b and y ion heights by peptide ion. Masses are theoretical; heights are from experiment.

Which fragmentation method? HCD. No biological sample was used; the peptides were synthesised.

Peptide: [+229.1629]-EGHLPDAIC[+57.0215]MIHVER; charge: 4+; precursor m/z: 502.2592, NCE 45
m=416.234;h=999 b2
m=553.293;h=829 b3
m=175.119;h=450 y1
m=359.213;h=420 b1
m=540.289;h=400 y4
m=944.444;h=320 y7
m=403.230;h=260 y3
m=439.732;h=220 b6 2+
m=666.377;h=210 b4
m=277.150;h=200 b3 2+
m=653.373;h=190 y5
m=784.413;h=160 y6
m=304.162;h=140 y2
m=475.251;h=120 b7 2+
m=270.648;h=110 y4 2+
m=333.692;h=80 b4 2+
m=1057.528;h=50 y8
m=1128.565;h=50 y9
m=472.726;h=40 y7 2+
m=1243.592;h=40 y10
m=878.457;h=20 b6
m=327.190;h=10 y5 2+
m=531.793;h=10 b8 2+
m=949.494;h=10 b7

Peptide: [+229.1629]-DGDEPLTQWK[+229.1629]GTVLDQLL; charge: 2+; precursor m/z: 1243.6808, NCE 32
m=1057.562;h=999 b15 2+
m=517.246;h=669 b3
m=1121.591;h=400 b16 2+
m=646.288;h=360 b4
m=1178.133;h=320 b17 2+
m=943.507;h=310 b13 2+
m=345.197;h=280 b1
m=814.938;h=250 b10 2+
m=1000.049;h=210 b14 2+
m=893.972;h=190 b12 2+
m=856.425;h=110 b6
m=1085.531;h=90 b8
m=843.449;h=70 b11 2+
m=957.473;h=70 b7
m=1215.751;h=60 y9
m=1271.611;h=50 b9
m=1401.830;h=50 y10
m=402.219;h=30 b2
m=743.341;h=20 b5
m=921.040;h=20 y14 2+
m=1630.937;h=20 y12
m=1841.073;h=20 y14
m=373.245;h=10 y3
m=601.356;h=10 y5
m=858.493;h=10 y8
m=1529.889;h=10 y11
m=1628.868;h=10 b10

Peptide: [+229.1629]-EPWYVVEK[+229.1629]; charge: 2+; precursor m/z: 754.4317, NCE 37
m=359.213;h=999 b1
m=604.387;h=509 y3
m=1149.651;h=460 y7
m=376.276;h=410 y1
m=505.318;h=400 y2
m=703.455;h=360 y4
m=866.518;h=320 y5
m=805.408;h=290 b4
m=904.477;h=210 b5
m=642.345;h=180 b3
m=456.266;h=130 b2
m=1003.545;h=90 b6
m=1052.598;h=90 y6
m=1132.588;h=60 b7
m=575.329;h=20 y7 2+

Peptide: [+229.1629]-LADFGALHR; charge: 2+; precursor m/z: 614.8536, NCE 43
m=175.119;h=999 y1
m=700.389;h=659 y6
m=804.445;h=559 b6
m=529.318;h=539 b3
m=733.408;h=440 b5
m=343.254;h=350 b1
m=917.529;h=170 b7
m=312.178;h=130 y2
m=414.291;h=130 b2
m=676.387;h=110 b4
m=886.453;h=110 y8
m=553.320;h=50 y5
m=815.416;h=50 y7
m=425.262;h=40 y3

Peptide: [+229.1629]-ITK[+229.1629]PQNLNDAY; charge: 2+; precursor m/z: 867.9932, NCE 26
m=741.938;h=999 b9 2+
m=777.456;h=410 b10 2+
m=684.424;h=180 b8 2+
m=627.403;h=170 b7 2+
m=801.560;h=140 b3
m=570.861;h=120 b6 2+
m=343.254;h=90 b1
m=934.427;h=80 y8
m=1392.732;h=50 y10
m=513.839;h=40 b5 2+
m=444.302;h=30 b2
m=1026.671;h=20 b5
m=1140.714;h=20 b6
m=1253.798;h=20 b7
m=1291.684;h=20 y9

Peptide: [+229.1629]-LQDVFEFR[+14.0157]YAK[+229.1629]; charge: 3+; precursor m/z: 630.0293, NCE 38
m=464.284;h=999 y5 2+
m=586.340;h=500 b3
m=610.376;h=440 y3
m=651.874;h=390 y8 2+
m=447.313;h=300 y2
m=343.254;h=280 b1
m=961.519;h=250 b6
m=685.408;h=230 b4
m=376.276;h=200 y1
m=773.417;h=170 y10 2+
m=832.477;h=140 b5
m=471.313;h=120 b2
m=639.856;h=60 b8 2+
m=709.388;h=60 y9 2+
m=1108.588;h=40 b7
m=390.750;h=30 y4 2+
m=305.692;h=20 y3 2+
m=528.806;h=20 y6 2+
m=721.388;h=20 b9 2+
m=756.906;h=20 b10 2+
m=1203.672;h=10 y7

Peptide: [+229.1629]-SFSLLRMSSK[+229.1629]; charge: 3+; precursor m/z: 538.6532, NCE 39
m=550.340;h=999 y3
m=664.387;h=999 b4
m=681.380;h=866 y4
m=551.303;h=733 b3
m=463.308;h=533 y2
m=467.290;h=533 b6 2+
m=376.276;h=400 y1
m=317.202;h=266 b1
m=649.379;h=266 y9 2+
m=777.471;h=266 b5
m=532.328;h=200 y7 2+
m=464.271;h=133 b2
m=575.844;h=133 y8 2+
m=419.244;h=67 y5 2+
m=619.842;h=67 b9 2+

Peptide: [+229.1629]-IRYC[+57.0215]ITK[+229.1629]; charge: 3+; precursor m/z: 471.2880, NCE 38
m=477.323;h=999 y2
m=376.276;h=509 y1
m=590.407;h=200 y3
m=250.181;h=160 b2 2+
m=411.728;h=110 b4 2+
m=343.254;h=100 b1
m=662.419;h=90 b3
m=750.438;h=70 y4
m=331.713;h=60 b3 2+
m=518.794;h=50 b6 2+
m=535.305;h=50 y6 2+
m=913.501;h=50 y5
m=468.270;h=20 b5 2+
m=499.355;h=20 b2
m=1036.581;h=20 b6